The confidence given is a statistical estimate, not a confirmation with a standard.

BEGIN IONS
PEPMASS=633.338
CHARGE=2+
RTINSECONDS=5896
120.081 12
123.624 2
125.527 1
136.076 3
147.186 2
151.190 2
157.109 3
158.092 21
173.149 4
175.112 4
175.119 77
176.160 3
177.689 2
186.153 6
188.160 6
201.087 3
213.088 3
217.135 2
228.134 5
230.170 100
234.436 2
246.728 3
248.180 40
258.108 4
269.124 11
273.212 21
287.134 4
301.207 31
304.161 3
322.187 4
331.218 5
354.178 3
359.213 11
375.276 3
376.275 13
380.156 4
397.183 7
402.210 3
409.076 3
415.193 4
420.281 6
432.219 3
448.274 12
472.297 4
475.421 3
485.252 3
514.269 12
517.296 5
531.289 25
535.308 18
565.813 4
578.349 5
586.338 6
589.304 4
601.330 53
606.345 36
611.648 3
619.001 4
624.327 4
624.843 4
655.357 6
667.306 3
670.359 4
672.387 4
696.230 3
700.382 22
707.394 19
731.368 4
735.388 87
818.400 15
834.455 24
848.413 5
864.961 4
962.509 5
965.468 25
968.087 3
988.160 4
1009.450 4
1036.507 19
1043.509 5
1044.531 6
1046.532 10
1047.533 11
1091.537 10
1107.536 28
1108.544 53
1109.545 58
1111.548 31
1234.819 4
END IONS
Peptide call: [TMT6plex]-AFSAEVQER
Est. probability: 99%
Formula: C52[13C]4H89N14[15N]O18
Theoretical neutral mass: 1264.6615 Da
Share of listed intensity explained: 51%
Protein: Rho guanine nucleotide exchange factor 40 (ARHGEF40, Q8TER5)
Residues: 826-834
Fragment ions: immonium F (120.081), y1-H2O (157.109), y1-NH3 (158.092), y1 (175.119), AE internal (201.087), VQ internal (228.134), intact tag (230.170), QE internal (258.108), a1 (273.212), y2-NH3 (287.134), b1 (301.207), y2 (304.161), y3-NH3 (415.193), a2 (420.281), y3 (432.219), b2 (448.274), b3-H2O (517.296), y4 (531.289), b3 (535.308), a4 (578.349), b4 (606.345), parent-H2O^2 (624.327), a5 (707.394), y6 (731.368), b5 (735.388), y7 (818.400), b6 (834.455), b7 (962.509), y8 (965.468)

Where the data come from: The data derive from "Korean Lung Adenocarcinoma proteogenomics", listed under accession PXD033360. The material is from Homo sapiens. Experimental condition: material: lung tissue; clinical group: never-smoker lung adenocarcinoma without EGFR or ALK alteration; extract: tryptic peptides, high-pH reversed-phase fraction, global proteome; fraction: 6. Protease: trypsin. Data were collected with HCD fragmentation on Q Exactive.